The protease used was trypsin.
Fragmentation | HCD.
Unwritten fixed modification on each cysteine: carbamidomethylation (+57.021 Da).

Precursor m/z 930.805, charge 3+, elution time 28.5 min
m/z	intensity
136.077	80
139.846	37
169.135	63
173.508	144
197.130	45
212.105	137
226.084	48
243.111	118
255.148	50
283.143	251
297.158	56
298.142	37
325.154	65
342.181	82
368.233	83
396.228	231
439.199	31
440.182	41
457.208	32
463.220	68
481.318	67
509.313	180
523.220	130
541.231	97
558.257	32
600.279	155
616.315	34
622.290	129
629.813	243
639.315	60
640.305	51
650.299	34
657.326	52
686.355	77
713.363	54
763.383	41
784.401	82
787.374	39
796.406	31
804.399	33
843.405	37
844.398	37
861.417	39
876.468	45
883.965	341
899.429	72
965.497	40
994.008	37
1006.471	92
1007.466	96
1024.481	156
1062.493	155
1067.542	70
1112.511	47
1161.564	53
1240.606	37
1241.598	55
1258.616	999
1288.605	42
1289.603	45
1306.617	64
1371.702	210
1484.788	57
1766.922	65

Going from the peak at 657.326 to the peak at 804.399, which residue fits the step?
Spacing 147.073 -> phenylalanine (F), residue mass 147.068.

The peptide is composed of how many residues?
Number of residues: 26.

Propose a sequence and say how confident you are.
QNVDTVFGYPGGAILPVYDAIHNSDK (99%)

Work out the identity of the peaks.
Y immonium 136.077
int(PV-CO) 169.135
int(PV) 197.130
int(PGG) 212.105
b2-NH3 226.084
b2 243.111
int(PGGA) 283.143
b3-NH3 325.154
b3 342.181
int(PGGAI) 396.228
b4-H2O 439.199
b4-NH3 440.182
b4 457.208
y4 463.220
int(PGGAIL) 509.313
b5-NH3 541.231
b5 558.257
y5 600.279
y11(2+) 629.813
b6-H2O 639.315
b6-NH3 640.305
b6 657.326
y12(2+) 686.355
y6 713.363
y7 784.401
b7-NH3 787.374
b7 804.399
b8-H2O 843.405
b8-NH3 844.398
b8 861.417
y17(2+) 883.965
y8 899.429
y18(2+) 965.497
y19(2+) 994.008
b9-H2O 1006.471
b9-H2O 13C 1007.466
b9 1024.481
y9 1062.493
y20(2+) 1067.542
y10 1161.564
y11-H2O 1240.606
y11-NH3 1241.598
y11 1258.616
b13-H2O 1288.605
b13-H2O 13C 1289.603
b13 1306.617
y12 1371.702
y13 1484.788
y17 1766.922

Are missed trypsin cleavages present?
There are none.

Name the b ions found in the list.
b2, b3, b4, b5, b6, b7, b8, b9 and b13.